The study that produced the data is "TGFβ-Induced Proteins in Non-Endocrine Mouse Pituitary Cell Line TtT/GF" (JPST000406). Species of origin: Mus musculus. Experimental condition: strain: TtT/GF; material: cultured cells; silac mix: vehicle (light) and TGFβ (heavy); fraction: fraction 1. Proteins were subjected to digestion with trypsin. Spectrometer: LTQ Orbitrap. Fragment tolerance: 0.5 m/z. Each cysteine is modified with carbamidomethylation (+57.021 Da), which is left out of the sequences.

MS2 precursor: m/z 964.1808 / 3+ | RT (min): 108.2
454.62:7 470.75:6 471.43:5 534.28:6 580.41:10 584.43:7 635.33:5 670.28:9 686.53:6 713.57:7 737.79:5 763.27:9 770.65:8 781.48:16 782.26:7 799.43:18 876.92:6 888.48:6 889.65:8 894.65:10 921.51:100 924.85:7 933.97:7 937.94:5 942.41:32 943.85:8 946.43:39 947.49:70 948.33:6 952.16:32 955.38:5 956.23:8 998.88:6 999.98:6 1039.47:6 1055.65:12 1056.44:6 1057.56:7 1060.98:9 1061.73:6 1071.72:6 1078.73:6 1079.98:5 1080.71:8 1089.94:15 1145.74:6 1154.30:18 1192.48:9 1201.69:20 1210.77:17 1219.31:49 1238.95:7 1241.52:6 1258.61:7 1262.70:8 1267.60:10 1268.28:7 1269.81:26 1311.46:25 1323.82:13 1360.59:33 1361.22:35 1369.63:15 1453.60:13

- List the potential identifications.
  DELILEGNDIELVSNSAALIQQATTVK[Label:13C(6)], secure

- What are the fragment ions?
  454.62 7 n/a
470.75 6 n/a
471.43 5 b4
534.28 6 n/a
580.41 10 n/a
584.43 7 b5
635.33 5 y6-H2O
670.28 9 n/a
686.53 6 n/a
713.57 7 b6
737.79 5 n/a
763.27 9 n/a
770.65 8 n/a
781.48 16 y7
782.26 7 n/a
799.43 18 n/a
876.92 6 n/a
888.48 6 n/a
889.65 8 n/a
894.65 10 y8
921.51 100 n/a
924.85 7 n/a
933.97 7 n/a
937.94 5 n/a
942.41 32 b18^2+
943.85 8 n/a
946.43 39 y18^2+
947.49 70 n/a
948.33 6 n/a
952.16 32 n/a
955.38 5 n/a
956.23 8 n/a
998.88 6 n/a
999.98 6 n/a
1039.47 6 n/a
1055.65 12 b20^2+
1056.44 6 n/a
1057.56 7 n/a
1060.98 9 y20^2+
1061.73 6 n/a
1071.72 6 n/a
1078.73 6 y10
1079.98 5 n/a
1080.71 8 y21-H2O^2+
1089.94 15 y21^2+
1145.74 6 n/a
1154.30 18 y22^2+
1192.48 9 n/a
1201.69 20 y23-H2O^2+
1210.77 17 y23^2+
1219.31 49 b23^2+
1238.95 7 n/a
1241.52 6 b11
1258.61 7 n/a
1262.70 8 n/a
1267.60 10 y24^2+
1268.28 7 n/a
1269.81 26 b24^2+
1311.46 25 b25-H2O^2+
1323.82 13 y25^2+
1360.59 33 b26-H2O^2+
1361.22 35 n/a
1369.63 15 b26^2+
1453.60 13 b13